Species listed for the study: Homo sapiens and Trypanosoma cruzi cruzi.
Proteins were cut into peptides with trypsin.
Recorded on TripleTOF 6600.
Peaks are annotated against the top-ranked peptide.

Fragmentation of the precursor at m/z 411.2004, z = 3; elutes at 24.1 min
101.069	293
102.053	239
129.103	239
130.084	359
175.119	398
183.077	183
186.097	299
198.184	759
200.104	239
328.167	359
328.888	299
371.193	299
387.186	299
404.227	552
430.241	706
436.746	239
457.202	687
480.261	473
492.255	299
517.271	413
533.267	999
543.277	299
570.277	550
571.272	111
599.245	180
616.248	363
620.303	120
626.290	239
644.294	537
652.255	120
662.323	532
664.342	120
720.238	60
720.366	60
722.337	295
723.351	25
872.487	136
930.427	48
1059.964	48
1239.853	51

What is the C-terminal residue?
Arginine, symbol R.

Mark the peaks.
175.119 is y(1) +R, 404.227 is y(3) +QT, 533.267 is y(4) +E, 662.323 is y(5) +E, 200.104 is b(2) +AQ, 328.167 is b(3) +Q, 457.202 is b(4) +E, 570.277 is b(5) +L, 644.294 is y(5)-H2O, 183.077 is b(2)-NH3, 371.193 is internal QEL

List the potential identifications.
AQQELEEQTR, 0.99